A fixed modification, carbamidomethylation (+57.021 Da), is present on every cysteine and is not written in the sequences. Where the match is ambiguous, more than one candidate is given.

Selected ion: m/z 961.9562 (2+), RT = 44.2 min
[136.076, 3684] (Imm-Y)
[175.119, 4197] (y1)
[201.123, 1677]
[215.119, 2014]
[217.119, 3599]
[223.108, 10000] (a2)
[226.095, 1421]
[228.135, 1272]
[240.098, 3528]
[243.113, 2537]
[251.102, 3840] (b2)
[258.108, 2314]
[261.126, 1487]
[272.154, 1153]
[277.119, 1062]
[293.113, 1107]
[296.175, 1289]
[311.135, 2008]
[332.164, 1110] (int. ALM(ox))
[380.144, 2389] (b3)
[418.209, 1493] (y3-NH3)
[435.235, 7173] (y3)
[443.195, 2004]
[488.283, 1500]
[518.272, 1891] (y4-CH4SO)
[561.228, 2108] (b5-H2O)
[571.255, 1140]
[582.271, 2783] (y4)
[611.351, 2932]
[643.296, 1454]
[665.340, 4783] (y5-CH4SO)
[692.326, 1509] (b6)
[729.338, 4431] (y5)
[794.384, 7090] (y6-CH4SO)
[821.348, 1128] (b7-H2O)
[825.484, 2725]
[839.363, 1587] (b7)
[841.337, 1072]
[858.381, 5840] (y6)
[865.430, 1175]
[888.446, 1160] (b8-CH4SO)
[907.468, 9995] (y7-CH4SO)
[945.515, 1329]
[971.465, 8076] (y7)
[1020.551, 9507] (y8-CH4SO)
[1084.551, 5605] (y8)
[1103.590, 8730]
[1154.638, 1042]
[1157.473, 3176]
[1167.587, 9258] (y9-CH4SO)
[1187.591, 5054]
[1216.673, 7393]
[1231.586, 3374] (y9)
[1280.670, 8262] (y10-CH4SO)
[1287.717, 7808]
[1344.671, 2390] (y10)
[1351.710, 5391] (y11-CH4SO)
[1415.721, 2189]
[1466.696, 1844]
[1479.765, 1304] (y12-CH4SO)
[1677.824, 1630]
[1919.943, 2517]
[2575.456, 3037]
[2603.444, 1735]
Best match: SYEQALM(ox)ILEFM(ox)PYR
P(correct): 99%
Runners-up: -
Mods: oxidation on M7 and oxidation on M12; Chemical formula: C87H131N19O26S2; Intensity explained: 60%; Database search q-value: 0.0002; Source protein: Large ribosomal subunit protein uL22c (rpl22, Q6YXK7); Position in protein: 35-49

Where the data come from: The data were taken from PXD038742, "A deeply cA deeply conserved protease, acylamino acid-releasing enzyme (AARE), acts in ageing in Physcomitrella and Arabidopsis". Sample conditions: organism: Physcomitrella patens. Digestion of the proteins employed trypsin. The instrument in this experiment was Q Exactive.